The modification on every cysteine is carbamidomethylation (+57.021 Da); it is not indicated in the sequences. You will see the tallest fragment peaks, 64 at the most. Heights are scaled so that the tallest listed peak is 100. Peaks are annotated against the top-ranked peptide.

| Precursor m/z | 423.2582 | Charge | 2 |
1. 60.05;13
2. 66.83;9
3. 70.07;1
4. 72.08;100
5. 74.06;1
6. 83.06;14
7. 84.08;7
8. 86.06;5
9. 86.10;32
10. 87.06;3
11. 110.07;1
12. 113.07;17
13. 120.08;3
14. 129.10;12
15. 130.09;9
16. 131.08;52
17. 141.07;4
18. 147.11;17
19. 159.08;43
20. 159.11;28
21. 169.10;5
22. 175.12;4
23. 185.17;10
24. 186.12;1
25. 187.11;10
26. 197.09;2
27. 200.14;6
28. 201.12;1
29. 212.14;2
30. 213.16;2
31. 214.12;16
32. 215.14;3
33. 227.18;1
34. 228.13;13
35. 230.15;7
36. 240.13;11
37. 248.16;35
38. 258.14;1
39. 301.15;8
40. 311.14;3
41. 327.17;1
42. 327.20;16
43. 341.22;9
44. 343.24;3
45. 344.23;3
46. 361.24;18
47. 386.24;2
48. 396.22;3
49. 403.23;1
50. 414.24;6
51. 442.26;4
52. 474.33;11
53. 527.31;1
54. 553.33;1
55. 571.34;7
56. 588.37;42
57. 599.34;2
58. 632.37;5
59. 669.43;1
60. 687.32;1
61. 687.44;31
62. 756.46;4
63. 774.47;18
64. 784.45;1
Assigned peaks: 147.11 y(1) | 248.16 y(2) | 361.24 y(3) | 474.33 y(4) | 588.37 y(5) | 687.44 y(6) | 344.23 y(6)^2 | 774.47 y(7) | 159.08 b(2) | 258.14 b(3) | 129.10 y(1)-18 | 130.09 y(1)-17 | 343.24 y(3)-18 | 571.34 y(5)-17 | 669.43 y(6)-18 | 756.46 y(7)-18 | 141.07 b(2)-18 | 240.13 b(3)-18 | 131.08 a(2) | 230.15 a(3) | 159.11 SV-28 internal | 169.10 SV-18 internal | 186.12 VN-28 internal | 187.11 SV internal | 200.14 NL-28 internal | 214.12 VN internal | 215.14 LT internal | 227.18 LL internal | 228.13 NL internal | 301.15 SVN internal | 327.20 VNL internal | 341.22 NLL internal | 414.24 SVNL internal | 442.26 NLLT internal | 60.05 Imm-S | 72.08 Imm-V | 74.06 Imm-T | 84.08 Imm-K-17 | 86.10 Imm-L/I | 87.06 Imm-N
Matches: {"ASVNLLTK": "99%"}
Mods: none
Molecular formula: C37H68N10O12
Monoisotopic mass: 844.5018 Da
Mass error: +0.0 ppm
Bonds covered: 7 of 7
Protein match: Transcription termination/antitermination protein NusA (nusA, Q1DAM8)
Protein positions: 234-241
Neutral mass: 844.502 Da
Order taken from the database: none

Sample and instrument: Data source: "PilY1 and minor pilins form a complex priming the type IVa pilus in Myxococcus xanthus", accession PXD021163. Species sampled: Myxococcus xanthus DK 1622. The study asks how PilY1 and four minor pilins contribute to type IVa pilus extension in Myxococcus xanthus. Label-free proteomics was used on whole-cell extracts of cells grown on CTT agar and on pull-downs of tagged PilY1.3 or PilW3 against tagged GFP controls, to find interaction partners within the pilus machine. Experimental condition: strain: DK1622 derivative. Digest: trypsin. MS instrument: Q Exactive.